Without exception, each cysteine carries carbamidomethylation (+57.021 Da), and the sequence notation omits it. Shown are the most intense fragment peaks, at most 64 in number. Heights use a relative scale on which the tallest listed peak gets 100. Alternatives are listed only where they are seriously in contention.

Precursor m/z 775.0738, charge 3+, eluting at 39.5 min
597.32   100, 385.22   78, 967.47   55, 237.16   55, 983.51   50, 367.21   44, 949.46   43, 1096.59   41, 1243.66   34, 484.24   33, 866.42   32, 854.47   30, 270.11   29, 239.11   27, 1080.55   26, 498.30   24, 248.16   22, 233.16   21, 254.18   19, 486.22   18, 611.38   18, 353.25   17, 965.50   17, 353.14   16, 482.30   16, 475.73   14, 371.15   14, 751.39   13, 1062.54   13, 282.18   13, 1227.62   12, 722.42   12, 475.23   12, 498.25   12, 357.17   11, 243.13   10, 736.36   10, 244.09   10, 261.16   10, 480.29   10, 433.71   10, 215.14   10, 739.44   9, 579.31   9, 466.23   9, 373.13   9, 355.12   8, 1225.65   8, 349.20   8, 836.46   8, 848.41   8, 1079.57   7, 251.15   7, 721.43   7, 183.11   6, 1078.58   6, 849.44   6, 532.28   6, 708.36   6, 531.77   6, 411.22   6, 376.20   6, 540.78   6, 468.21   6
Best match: (+26)-VKVEDPGDTLFLEDQLIHTK
ID confidence: highly likely, 90%
Could also be: nothing close
PTMs: an acetaldehyde adduct on the N-terminus
Matched intensity: 92%
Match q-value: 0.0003
Neutral mass: 2322.200 Da
Stretches of unproven order: V1-K2, P6-G7, T19-K20
Matched peaks:
215.14  int. TL
233.16  int. LF-CO
237.16  b2-NH3
239.11  int. HT
243.13  int. LE
244.09  int. DQ
248.16  y2
251.15  int. IH
254.18  b2
261.16  int. LF
270.11  int. DPG
353.25  b3
355.12  int. EDQ-H2O
357.17  int. DQL
367.21  y3-H2O
371.15  int. PGDT
373.13  int. EDQ
376.20  b7^2
385.22  y3
433.71  b8^2
475.23  b9-H2O^2
475.73  b9-H2O^2 isotope
480.29  y4-H2O
482.30  b4
484.24  b9^2
486.22  int. LEDQ
498.30  y4
531.77  b10-H2O^2
532.28  b10-H2O^2 isotope
540.78  b10^2
579.31  b5-H2O
597.32  b5
611.38  y5
721.43  y6-H2O
722.42  y6-NH3
739.44  y6
751.39  b7
836.46  y7-H2O
848.41  b8-H2O
854.47  y7
866.42  b8
949.46  b9-H2O
965.50  y8-H2O
967.47  b9
983.51  y8
1062.54  b10-H2O
1078.58  y9-H2O
1079.57  y9-NH3
1080.55  b10
1096.59  y9
1225.65  y10-H2O
1227.62  b11
1243.66  y10

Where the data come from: The sample under study is from Flavobacterium johnsoniae UW101. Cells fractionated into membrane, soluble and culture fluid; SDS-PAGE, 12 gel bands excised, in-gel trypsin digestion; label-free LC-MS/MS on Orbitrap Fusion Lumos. The sample: strain: UW101; material: soluble fraction; extract: SDS-PAGE gel bands, trypsin digest. The digestion used trypsin. The mass spectrometer used for acquisition was Orbitrap Fusion Lumos.